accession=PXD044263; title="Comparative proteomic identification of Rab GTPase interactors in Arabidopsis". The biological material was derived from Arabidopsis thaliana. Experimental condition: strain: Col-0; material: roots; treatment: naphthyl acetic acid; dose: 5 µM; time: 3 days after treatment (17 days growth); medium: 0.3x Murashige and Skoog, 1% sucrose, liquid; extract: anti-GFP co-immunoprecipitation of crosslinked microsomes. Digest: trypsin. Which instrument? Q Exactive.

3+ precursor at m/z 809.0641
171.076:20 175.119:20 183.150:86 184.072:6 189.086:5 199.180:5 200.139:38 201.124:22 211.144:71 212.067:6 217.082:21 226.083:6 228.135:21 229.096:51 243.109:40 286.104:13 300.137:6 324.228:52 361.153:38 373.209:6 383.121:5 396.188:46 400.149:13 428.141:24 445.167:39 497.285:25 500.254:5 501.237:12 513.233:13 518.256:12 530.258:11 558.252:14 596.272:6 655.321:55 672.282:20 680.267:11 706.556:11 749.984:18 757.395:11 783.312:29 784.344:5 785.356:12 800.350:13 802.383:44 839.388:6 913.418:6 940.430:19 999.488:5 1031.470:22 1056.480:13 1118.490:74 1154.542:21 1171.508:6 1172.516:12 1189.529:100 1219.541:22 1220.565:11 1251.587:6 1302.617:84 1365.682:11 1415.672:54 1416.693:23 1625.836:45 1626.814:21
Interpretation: TDNNINQPIILASNDFHQENK, high
Modified residues: none | Theoretical neutral mass: 2424.1670 Da | Mass error: +1.4 ppm | Intensity explained: 66% | Bond coverage: 13 of 20 | Residues whose order the peaks leave open: T1-D2, P8-I9, N14-D15, Q18-K21
Matched peaks: {"int(PI-CO)": 183.150, "a2": 189.086, "int(NI-CO)": 200.139, "int(PI)": 211.144, "b2": 217.082, "int(NI)": 228.135, "int(NQ)": 243.109, "int(PII)": 324.228, "b4-NH3": 428.141, "b4": 445.167, "y4-H2O": 500.254, "y4-NH3": 501.237, "y4": 518.256, "a5": 530.258, "b5": 558.252, "y5": 655.321, "b6": 672.282, "b7-NH3": 783.312, "y6-NH3": 785.356, "b7": 800.350, "y6": 802.383, "y8": 1031.470, "y9": 1118.490, "y10-H2O": 1171.508, "y10-NH3": 1172.516, "y10": 1189.529, "y11": 1302.617, "y12": 1415.672, "y14": 1625.836}